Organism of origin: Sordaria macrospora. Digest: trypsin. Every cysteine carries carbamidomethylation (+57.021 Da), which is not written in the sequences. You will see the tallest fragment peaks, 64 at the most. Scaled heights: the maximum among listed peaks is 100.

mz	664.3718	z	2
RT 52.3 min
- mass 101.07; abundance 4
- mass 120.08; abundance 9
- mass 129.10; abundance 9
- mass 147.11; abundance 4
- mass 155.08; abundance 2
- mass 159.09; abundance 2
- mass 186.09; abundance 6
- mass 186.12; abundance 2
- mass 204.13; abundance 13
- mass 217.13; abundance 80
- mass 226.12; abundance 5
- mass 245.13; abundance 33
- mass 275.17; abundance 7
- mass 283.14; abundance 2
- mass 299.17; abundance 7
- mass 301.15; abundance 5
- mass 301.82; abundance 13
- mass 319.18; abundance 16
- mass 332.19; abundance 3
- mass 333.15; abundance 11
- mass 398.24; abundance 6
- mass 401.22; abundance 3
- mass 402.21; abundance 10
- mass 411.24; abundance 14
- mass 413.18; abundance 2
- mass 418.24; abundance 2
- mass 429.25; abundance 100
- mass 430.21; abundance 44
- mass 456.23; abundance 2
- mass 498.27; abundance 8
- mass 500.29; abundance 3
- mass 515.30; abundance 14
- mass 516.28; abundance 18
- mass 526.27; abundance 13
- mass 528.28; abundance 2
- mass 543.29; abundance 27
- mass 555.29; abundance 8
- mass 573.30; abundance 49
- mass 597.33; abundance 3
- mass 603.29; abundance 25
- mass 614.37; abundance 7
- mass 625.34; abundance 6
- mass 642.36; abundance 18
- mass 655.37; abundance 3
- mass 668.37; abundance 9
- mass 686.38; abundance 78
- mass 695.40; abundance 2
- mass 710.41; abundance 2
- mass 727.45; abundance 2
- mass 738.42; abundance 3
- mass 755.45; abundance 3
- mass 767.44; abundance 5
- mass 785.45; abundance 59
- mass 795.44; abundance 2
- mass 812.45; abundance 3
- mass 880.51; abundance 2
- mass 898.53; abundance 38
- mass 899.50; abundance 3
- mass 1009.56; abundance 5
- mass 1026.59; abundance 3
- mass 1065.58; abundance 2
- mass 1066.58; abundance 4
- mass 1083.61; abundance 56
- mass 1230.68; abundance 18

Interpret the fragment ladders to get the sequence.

The precursor appears at m/z 664.3718 with charge 2+; its neutral mass is 1326.729 Da.

y ladder, read from the C-terminal end, beginning with water plus a proton (19.018):
y1 147.11: +128.09 = K
y2 204.13: +57.02 = G
y3 275.17: +71.04 = A
y4 332.19: +57.02 = G
y5 429.25: +97.06 = P
y6 516.28: +87.03 = S
y7 573.30: +57.02 = G
y8 686.38: +113.08 = L/I
y9 785.45: +99.07 = V
y10 898.53: +113.08 = L/I
y11 1026.59: +128.06 = Q
y12 1083.61: +57.02 = G
y13 1230.68: +147.07 = F
Final y -> MH+: 97.06 = P

The b series goes from the N-terminus, and its starting value is a proton (1.007):
b2 245.13: +244.12 = a gap that could be F + P, or L/I + M
b4 430.21: +185.08 = a gap that could be A + N, or G + Q
b5 543.29: +113.08 = L/I
b6 642.36: +99.07 = V
b7 755.45: +113.09 = L/I
b9 899.50: +144.05 = a gap that could be G + S

The peptide PFGQLVLGSPGAGK is the match, with a theoretical mass of 1326.730 Da. Caveat: nothing in these steps tells L from I.

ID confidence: 99%
Explained peaks:
| m/z | ion |
|---|---|
| 147.11 | y1+ |
| 204.13 | y2+ |
| 275.17 | y3+ |
| 332.19 | y4+ |
| 429.25 | y5+ |
| 516.28 | y6+ |
| 573.30 | y7+ |
| 686.38 | y8+ |
| 785.45 | y9+ |
| 898.53 | y10+ |
| 1026.59 | y11+ |
| 1083.61 | y12+ |
| 1230.68 | y13+ |
| 245.13 | b2+ |
| 430.21 | b4+ |
| 543.29 | b5+ |
| 642.36 | b6+ |
| 755.45 | b7+ |
| 899.50 | b9+ |
| 129.10 | y1-H2O+ |
| 186.12 | y2-H2O+ |
| 555.29 | y7-H2O+ |
| 668.37 | y8-H2O+ |
| 767.44 | y9-H2O+ |
| 1009.56 | y11-NH3+ |
| 413.18 | b4-NH3+ |
| 526.27 | b5-NH3+ |
| 625.34 | b6-NH3+ |
| 738.42 | b7-NH3+ |
| 795.44 | b8-NH3+ |
| 217.13 | a2+ |
| 402.21 | a4+ |
| 515.30 | a5+ |
| 614.37 | a6+ |
| 727.45 | a7+ |
| 655.37 | precursor-H2O++ |
| 155.08 | int. PG |
| 186.09 | int. GQ |
| 226.12 | int. PGA |
| 283.14 | int. PGAG |
| 299.17 | int. GQL |
| 333.15 | int. FGQ |
| 398.24 | int. GQLV |
| 101.07 | Q immonium |
| 120.08 | F immonium |